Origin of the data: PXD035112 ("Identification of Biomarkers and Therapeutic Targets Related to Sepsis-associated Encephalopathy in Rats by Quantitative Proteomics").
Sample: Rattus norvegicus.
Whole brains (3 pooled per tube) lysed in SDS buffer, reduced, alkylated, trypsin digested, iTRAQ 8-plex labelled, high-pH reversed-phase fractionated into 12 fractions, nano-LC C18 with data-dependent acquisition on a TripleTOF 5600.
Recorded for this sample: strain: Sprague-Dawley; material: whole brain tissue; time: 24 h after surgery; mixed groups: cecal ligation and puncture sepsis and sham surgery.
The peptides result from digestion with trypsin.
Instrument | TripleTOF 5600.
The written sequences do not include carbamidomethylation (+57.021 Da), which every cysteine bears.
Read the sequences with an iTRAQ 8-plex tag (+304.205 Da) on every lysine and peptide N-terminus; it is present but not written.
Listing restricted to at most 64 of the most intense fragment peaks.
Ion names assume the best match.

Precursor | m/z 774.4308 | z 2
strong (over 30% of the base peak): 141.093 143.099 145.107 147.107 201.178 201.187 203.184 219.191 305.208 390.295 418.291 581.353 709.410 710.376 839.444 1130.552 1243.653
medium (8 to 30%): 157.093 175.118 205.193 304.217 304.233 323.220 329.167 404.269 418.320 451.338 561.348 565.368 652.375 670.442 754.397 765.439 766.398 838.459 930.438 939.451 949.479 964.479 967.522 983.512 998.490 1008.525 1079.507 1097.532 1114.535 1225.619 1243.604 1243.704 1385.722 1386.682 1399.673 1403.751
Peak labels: 390.295 (a1) | 418.291 (b1) | 565.368 (y2) | 581.353 (b2) | 709.410 (y4) | 765.439 (precursor-H2O++) | 838.459 (y5) | 839.444 (b4) | 949.479 (y6-H2O) | 983.512 (b6) | 1079.507 (b7-H2O) | 1097.532 (b7) | 1130.552 (y7)
Best match: LYEEGSNK
How sure: firm
Elemental formula: C54[13C]14H110N16[15N]2O22 | Backbone bonds with an ion: 6 of 7 | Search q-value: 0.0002